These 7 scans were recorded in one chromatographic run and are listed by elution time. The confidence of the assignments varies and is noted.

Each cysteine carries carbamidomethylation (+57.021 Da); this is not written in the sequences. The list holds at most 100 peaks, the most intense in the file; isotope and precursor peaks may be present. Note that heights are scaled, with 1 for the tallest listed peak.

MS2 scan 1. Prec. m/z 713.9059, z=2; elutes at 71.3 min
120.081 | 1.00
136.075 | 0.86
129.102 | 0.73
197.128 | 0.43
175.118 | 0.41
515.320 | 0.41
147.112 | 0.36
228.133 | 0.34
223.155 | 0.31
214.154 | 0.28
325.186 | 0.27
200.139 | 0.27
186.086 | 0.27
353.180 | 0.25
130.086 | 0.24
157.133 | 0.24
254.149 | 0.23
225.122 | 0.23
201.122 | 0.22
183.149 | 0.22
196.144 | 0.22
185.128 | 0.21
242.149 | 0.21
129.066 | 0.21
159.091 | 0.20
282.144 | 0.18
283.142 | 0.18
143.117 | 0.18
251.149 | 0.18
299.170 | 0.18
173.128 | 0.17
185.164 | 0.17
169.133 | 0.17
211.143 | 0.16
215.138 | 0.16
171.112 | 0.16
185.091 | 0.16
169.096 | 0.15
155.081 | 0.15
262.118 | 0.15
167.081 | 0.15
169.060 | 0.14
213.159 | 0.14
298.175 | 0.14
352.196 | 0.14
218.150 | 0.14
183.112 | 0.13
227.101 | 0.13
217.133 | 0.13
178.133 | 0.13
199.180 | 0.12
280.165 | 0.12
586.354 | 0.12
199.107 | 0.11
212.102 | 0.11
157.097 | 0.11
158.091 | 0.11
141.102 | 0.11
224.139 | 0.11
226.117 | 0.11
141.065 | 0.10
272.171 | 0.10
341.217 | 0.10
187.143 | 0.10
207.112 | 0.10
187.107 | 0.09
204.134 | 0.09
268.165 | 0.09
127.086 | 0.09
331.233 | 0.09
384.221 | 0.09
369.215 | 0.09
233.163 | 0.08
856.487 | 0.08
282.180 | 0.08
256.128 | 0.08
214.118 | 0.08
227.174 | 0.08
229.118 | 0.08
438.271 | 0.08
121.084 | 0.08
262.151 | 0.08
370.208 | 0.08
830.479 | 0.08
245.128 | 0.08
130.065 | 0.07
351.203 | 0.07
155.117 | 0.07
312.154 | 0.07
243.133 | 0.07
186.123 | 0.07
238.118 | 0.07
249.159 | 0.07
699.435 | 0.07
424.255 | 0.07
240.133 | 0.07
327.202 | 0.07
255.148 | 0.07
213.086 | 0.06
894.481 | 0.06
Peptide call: QLGAVQMLAPSLAK 0.99
Mods: none
Bonds covered: 10 of 13
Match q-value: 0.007
Peak identities:
mz,ion
147.112,y1
218.150,y2
331.233,y3
515.320,y5
586.354,y6
699.435,y7
830.479,y8
242.149,b2
299.170,b3
370.208,b4
129.102,y1-H2O
130.086,y1-NH3
200.139,y2-H2O
201.122,y2-NH3
341.217,y7-H2O++
224.139,b2-H2O
225.122,b2-NH3
282.144,b3-NH3
352.196,b4-H2O
353.180,b4-NH3
894.481,b9-H2O
214.154,a2
228.133,int. GAV
238.118,int. APS-H2O
256.128,int. APS
280.165,int. PSL-H2O
282.180,int. LAP
298.175,int. PSL
369.215,int. LAPS

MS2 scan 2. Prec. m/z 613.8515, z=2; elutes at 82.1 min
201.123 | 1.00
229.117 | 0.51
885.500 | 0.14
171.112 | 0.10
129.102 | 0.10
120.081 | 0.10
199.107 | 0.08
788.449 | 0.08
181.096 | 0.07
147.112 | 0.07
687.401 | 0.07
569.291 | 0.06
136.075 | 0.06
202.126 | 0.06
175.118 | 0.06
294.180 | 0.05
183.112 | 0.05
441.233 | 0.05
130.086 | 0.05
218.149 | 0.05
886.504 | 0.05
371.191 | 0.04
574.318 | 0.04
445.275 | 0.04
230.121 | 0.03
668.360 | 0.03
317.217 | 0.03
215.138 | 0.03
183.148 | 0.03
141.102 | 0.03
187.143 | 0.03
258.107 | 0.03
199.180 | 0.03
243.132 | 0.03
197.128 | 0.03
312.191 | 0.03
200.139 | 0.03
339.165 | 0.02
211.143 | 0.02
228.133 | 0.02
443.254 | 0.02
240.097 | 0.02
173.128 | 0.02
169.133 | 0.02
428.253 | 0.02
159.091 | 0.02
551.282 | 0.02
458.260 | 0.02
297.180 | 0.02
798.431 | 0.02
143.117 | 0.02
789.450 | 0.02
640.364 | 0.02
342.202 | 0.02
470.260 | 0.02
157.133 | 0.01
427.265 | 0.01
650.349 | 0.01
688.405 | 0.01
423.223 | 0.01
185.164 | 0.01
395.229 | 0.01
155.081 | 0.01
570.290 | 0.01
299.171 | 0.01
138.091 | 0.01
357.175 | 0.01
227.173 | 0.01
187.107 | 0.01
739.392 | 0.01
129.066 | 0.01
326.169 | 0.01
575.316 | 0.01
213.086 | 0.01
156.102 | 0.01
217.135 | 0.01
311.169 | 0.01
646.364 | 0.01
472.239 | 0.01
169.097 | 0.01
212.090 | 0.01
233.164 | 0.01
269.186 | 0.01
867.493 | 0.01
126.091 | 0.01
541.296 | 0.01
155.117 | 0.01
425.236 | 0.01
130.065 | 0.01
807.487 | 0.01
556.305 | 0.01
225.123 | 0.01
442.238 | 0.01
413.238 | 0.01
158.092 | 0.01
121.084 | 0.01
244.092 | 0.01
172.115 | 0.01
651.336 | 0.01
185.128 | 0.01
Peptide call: DLLPTLEQVAK 0.75
Peak identities:
mz,ion
147.112,y1
218.149,y2
317.217,y3
445.275,y4
574.318,y5
687.401,y6
788.449,y7
885.500,y8
443.254,y8++
229.117,b2
342.202,b3
129.102,y1-H2O
130.086,y1-NH3
200.139,y2-H2O
427.265,y4-H2O
428.253,y4-NH3
556.305,y5-H2O
867.493,y8-H2O
201.123,a2
143.117,int. VA-CO
171.112,int. VA
181.096,int. PT-H2O
183.148,int. LP-CO
187.143,int. TL-CO
197.128,int. TL-H2O
199.107,int. PT
199.180,int. LL-CO
211.143,int. LP
215.138,int. TL
225.123,int. LE-H2O
227.173,int. LL
228.133,int. QV
240.097,int. EQ-H2O
243.132,int. LE
258.107,int. EQ
294.180,int. LPT-H2O
299.171,int. QVA
312.191,int. LPT
339.165,int. EQV-H2O
357.175,int. EQV
371.191,int. LEQ
441.233,int. PTLE
470.260,int. LEQV
472.239,int. TLEQ
569.291,int. PTLEQ
668.360,int. PTLEQV
172.115,int. VA iso1
202.126,a2 iso1
230.121,b2 iso1
442.238,int. PTLE iso1
570.290,int. PTLEQ iso1
688.405,y6 iso1
789.450,y7 iso1
886.504,y8 iso1

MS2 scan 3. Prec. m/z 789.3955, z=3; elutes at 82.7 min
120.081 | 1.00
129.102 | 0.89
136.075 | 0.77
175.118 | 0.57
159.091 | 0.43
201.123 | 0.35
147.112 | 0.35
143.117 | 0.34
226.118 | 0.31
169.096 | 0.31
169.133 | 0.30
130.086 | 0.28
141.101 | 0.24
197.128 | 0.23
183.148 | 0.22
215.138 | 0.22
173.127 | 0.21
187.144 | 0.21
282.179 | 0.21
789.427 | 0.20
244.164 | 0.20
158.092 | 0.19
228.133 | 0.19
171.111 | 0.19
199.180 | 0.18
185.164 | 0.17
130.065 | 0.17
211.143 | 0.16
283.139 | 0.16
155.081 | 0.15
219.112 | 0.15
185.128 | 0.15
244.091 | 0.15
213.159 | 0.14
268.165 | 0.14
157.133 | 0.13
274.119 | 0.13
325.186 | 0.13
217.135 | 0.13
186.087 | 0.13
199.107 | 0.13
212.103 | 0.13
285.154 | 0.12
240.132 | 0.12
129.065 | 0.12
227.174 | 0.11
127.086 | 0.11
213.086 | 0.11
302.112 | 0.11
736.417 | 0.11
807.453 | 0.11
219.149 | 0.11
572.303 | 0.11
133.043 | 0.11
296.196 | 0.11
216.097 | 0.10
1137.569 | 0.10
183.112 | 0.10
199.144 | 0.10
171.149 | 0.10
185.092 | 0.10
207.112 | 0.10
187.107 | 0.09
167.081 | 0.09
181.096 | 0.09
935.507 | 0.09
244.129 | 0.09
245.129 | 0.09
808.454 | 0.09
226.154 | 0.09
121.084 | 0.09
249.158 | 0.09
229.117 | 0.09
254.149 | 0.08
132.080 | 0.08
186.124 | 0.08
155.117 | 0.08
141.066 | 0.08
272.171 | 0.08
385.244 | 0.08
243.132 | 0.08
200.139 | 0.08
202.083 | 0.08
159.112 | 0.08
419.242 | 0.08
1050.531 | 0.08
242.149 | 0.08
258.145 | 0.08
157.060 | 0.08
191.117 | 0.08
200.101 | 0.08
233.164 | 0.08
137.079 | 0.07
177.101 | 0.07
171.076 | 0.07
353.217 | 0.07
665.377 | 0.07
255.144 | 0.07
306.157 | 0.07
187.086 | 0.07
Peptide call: KDGAVTPANSSSISDGAAAFVLMR picked at isotope +1 0.80; KDGAVTPAN(deam)SSSISDGAAAFVLMR 0.10
Peak identities, assuming the first:
mz,ion
175.118,y1
306.157,y2
419.242,y3
665.377,y5
736.417,y6
807.453,y7
935.507,y9
1050.531,y10
1137.569,y11
244.129,b2
572.303,b6
158.092,y1-NH3
226.118,b2-H2O
283.139,b3-H2O
120.081,immonium F
121.084,immonium F iso1
808.454,y7 iso1

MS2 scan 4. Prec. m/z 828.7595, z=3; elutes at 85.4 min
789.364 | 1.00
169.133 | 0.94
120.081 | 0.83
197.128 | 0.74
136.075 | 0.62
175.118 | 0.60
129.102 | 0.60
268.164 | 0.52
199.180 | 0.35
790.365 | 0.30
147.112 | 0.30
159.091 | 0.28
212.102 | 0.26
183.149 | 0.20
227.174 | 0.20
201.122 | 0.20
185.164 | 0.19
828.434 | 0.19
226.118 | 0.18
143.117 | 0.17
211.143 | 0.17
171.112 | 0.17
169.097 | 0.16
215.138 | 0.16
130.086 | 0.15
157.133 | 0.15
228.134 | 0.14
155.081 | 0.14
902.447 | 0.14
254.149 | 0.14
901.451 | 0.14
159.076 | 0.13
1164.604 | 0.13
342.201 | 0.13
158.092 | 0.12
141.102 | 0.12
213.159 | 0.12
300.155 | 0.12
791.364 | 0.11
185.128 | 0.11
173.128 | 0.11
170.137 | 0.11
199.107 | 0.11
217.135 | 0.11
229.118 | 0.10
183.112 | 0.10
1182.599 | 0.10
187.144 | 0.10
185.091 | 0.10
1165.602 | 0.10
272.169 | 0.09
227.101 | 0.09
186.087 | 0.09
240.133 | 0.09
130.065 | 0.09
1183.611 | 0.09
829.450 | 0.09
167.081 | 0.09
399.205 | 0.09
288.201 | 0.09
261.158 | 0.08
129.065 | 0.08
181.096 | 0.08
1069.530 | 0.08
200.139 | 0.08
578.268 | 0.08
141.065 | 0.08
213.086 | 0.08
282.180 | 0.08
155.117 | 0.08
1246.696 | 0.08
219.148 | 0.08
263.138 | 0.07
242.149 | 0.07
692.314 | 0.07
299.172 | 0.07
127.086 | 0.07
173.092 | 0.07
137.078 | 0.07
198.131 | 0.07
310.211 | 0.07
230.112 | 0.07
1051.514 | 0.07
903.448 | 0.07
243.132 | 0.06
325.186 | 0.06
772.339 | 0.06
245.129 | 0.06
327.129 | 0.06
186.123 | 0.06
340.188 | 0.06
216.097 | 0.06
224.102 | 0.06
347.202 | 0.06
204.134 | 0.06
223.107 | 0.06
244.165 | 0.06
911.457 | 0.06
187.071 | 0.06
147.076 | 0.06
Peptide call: ILDYPTHAASLPVAMIPNCAATR picked at isotope +2 0.99
Mods: only the fixed ones
Bonds covered: 11 of 22
Peak identities:
mz,ion
175.118,y1
347.202,y3
578.268,y5
692.314,y6
789.364,y7
902.447,y8
227.174,b2
342.201,b3
911.457,b8
1069.530,b10
1182.599,b11
158.092,y1-NH3
772.339,y7-NH3
1051.514,b10-H2O
1164.604,b11-H2O
199.180,a2
212.102,int. AAS-H2O
230.112,int. AAS
268.164,int. PVA
310.211,int. LPV
325.186,int. IPN
399.205,int. PVAM
136.075,immonium Y
137.078,immonium Y iso1
790.365,y7 iso1
791.364,y7 iso2
903.448,y8 iso1
1165.602,b11-H2O iso1
1183.611,b11 iso1

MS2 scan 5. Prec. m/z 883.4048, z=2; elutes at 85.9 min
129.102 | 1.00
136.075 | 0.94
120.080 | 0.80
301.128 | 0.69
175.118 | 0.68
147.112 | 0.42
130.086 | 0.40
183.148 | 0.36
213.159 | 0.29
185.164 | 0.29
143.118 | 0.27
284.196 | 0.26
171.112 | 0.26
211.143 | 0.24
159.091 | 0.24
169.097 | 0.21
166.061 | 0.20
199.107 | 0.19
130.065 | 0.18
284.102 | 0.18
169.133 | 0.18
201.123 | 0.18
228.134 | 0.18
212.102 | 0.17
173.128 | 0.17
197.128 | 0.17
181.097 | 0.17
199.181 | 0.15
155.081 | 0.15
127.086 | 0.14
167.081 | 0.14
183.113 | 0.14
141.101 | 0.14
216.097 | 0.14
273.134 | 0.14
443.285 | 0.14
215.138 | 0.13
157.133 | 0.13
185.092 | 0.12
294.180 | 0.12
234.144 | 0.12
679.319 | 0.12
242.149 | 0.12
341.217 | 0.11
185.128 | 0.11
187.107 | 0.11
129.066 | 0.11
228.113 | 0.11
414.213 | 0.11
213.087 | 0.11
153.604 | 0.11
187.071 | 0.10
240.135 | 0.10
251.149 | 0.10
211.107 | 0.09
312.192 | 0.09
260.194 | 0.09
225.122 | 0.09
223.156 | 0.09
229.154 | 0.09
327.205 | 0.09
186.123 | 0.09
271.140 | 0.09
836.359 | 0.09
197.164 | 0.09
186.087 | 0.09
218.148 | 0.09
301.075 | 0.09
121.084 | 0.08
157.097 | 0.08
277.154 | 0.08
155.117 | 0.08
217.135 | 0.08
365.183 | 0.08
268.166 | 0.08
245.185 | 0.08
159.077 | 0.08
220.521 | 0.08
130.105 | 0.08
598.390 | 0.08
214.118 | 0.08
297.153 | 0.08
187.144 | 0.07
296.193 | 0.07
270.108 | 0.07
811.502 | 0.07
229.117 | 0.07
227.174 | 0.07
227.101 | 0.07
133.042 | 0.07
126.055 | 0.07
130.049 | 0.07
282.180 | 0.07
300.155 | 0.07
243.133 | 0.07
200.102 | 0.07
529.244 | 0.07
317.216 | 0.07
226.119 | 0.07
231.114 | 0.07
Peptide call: YHLDGWN(deam)TVWQMSK 0.55; YHLDGWNTVWQMSK picked at isotope +1 0.35
Source protein: SLH domain-containing protein (BN381_350100, R4Z0P3)
Position in protein: 117-130
Peak identities, assuming the first:
mz,ion
147.112,y1
234.144,y2
365.183,y3
679.319,y5
301.128,b2
414.213,b3
529.244,b4
129.102,y1-H2O
130.086,y1-NH3
273.134,a2
136.075,immonium Y
159.091,immonium W

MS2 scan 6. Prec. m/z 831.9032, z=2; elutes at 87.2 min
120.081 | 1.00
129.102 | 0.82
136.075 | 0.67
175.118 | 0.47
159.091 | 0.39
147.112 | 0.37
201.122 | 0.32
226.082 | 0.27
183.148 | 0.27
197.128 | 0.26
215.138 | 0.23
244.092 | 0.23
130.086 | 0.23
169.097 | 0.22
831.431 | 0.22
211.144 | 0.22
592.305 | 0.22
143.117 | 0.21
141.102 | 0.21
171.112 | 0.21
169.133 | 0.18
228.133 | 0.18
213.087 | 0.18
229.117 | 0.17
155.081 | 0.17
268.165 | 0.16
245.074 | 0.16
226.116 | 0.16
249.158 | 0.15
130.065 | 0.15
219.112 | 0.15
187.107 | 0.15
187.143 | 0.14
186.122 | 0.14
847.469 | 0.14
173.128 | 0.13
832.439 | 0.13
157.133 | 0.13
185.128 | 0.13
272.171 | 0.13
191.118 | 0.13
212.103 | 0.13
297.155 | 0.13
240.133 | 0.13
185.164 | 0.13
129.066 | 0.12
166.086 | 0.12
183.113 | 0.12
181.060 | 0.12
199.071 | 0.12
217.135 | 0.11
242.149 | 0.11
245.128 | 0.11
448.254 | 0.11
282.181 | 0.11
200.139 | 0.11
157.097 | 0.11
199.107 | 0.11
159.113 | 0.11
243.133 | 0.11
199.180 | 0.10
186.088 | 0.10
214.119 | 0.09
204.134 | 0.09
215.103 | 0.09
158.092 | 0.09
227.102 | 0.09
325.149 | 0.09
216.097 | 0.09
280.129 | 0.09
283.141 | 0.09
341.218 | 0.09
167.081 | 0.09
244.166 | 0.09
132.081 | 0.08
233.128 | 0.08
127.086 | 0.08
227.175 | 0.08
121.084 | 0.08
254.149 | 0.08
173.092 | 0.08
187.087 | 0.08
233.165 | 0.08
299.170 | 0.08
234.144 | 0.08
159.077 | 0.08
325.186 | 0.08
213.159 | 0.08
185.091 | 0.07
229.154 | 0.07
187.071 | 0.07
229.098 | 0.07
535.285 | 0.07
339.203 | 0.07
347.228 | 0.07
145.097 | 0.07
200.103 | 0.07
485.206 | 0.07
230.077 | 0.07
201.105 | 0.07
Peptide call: ENVDEDIAAIGSGPFK picked at isotope +1 0.90
Mods: none
Bonds covered: 6 of 15
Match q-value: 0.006
Peak identities:
mz,ion
147.112,y1
448.254,y4
535.285,y5
592.305,y6
847.469,y9
244.092,b2
129.102,y1-H2O
130.086,y1-NH3
226.082,b2-H2O
325.149,b3-H2O
216.097,a2
120.081,immonium F
121.084,immonium F iso1

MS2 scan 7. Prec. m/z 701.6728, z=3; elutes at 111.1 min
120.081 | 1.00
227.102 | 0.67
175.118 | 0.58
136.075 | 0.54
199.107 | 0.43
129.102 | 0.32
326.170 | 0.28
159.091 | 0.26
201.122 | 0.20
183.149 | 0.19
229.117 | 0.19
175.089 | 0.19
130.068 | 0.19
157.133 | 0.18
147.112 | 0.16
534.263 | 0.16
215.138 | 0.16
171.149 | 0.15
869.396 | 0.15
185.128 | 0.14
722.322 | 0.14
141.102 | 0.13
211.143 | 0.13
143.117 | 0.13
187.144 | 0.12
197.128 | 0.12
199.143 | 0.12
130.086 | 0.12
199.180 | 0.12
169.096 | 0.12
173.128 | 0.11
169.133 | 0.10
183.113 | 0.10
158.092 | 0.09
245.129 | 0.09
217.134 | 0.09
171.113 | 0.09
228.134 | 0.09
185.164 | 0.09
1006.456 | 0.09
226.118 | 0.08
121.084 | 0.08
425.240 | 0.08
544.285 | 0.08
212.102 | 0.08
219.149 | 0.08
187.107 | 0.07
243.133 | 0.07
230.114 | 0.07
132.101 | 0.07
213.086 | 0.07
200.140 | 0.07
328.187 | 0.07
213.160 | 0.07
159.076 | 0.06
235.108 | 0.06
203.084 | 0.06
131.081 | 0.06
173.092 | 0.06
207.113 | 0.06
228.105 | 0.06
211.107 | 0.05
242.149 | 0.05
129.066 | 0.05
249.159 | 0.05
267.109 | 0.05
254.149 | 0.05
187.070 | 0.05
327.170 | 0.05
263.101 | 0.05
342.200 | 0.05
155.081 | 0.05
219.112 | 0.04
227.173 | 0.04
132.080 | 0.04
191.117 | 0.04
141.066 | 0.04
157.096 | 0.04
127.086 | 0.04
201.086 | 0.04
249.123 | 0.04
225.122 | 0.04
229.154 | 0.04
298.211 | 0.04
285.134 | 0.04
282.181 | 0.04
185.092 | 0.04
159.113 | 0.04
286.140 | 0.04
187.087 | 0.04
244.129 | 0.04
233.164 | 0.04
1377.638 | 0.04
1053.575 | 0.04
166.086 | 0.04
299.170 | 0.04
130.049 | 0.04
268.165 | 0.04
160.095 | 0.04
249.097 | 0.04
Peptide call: MAPEVVVELEHFGMPFDR 0.75
Peak identities:
mz,ion
175.118,y1
219.112,y3++
534.263,y4
722.322,y6
869.396,y7
1006.456,y8
1377.638,y11
203.084,b2
158.092,y1-NH3
175.089,a2
298.211,int. VVV
326.170,int. PEV
328.187,int. EVV
342.200,int. VEL
425.240,int. PEVV
120.081,immonium F
121.084,immonium F iso1
327.170,int. PEV iso1

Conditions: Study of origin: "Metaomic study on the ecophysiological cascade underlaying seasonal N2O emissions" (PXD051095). Sample conditions: organism: wastewater treatment plant microbial community; extract: total protein, tryptic peptides. For digestion, trypsin was used. Acquisition details: instrument Q Exactive Plus, fragmentation HCD.